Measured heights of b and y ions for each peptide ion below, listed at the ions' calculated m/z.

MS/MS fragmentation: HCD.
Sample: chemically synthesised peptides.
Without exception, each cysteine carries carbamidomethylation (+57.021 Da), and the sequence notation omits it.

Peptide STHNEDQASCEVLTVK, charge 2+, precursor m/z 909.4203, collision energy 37
147.113 100 y1
246.181 70 y2
326.146 52 b3
347.229 47 y3
440.189 35 b4
460.313 32 y4
569.231 40 b5
684.258 54 b6
812.317 36 b7
883.354 32 b8
970.386 31 b9
1259.459 44 b11
1358.528 25 b12
1492.695 24 y13

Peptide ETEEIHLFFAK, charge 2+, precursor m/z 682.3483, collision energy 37
147.113 97 y1
218.150 100 y2
231.098 54 b2
360.140 34 b3
365.218 60 y3
381.719 28 y6++
438.261 7 y7++
489.183 19 b4
502.782 3 y8++
512.287 90 y4
567.303 5 y9++
602.267 7 b5
617.827 5 y10++
625.371 57 y5
739.326 27 b6
762.430 73 y6
852.410 17 b7
875.514 23 y7
999.478 10 b8
1004.556 16 y8
1133.599 11 y9
1146.547 2 b9
1217.584 2 b10
1234.647 2 y10

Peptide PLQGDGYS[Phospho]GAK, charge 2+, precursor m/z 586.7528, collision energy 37
147.113 61 y1
211.144 100 b2
218.150 15 y2
275.171 36 y3
339.203 33 b3
834.303 10 y8

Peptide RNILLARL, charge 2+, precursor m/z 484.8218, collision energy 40
132.102 57 y1
341.224 15 b6++
359.240 20 y3
384.235 58 b3
419.275 27 b7++
472.324 48 y4
497.319 82 b4
585.408 63 y5
610.404 100 b5
681.441 65 b6
698.492 57 y6
812.535 48 y7

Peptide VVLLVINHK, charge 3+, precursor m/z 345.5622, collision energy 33
147.113 17 y1
199.144 60 b2
256.153 2 y4++
284.172 94 y2
305.687 5 y5++
312.228 31 b3
362.229 7 y6++
398.215 77 y3
418.771 2 y7++
425.312 5 b4
511.299 83 y4
610.367 100 y5
723.451 47 y6
836.535 7 y7

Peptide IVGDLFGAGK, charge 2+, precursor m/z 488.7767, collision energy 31
147.113 1 y1
204.134 6 y2
213.160 18 b2
270.181 1 b3
275.171 6 y3
332.193 18 y4
385.208 2 b4
479.261 12 y5
592.345 15 y6
707.372 5 y7
764.394 100 y8
863.462 27 y9

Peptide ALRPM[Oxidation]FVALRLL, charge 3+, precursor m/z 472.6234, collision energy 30
185.128 5 b2
293.163 17 b5++
293.208 2 y5++
341.230 13 b3
366.697 7 b6++
401.287 6 y3
416.231 10 b7++
514.371 19 y4
538.320 3 y9++
585.318 24 b5
585.408 100 y5
616.371 17 y10++
672.913 10 y11++
684.477 14 y6
732.386 36 b6
831.545 4 y7

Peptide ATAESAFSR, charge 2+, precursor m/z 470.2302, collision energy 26
173.092 42 b2
175.119 2 y1
244.129 2 b3
262.151 6 y2
373.172 4 b4
384.188 4 y7++
409.219 16 y3
434.712 6 y8++
460.204 1 b5
480.257 19 y4
567.289 77 y5
678.309 6 b7
696.331 54 y6
767.368 100 y7
868.416 4 y8

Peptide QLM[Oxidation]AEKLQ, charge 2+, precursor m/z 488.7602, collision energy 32
147.076 100 y1
242.150 18 b2
260.160 34 y2
368.189 15 y6++
388.255 48 y3
389.185 5 b3
424.731 8 y7++
517.298 35 y4
588.335 78 y5
717.360 4 b6
735.371 55 y6
848.455 5 y7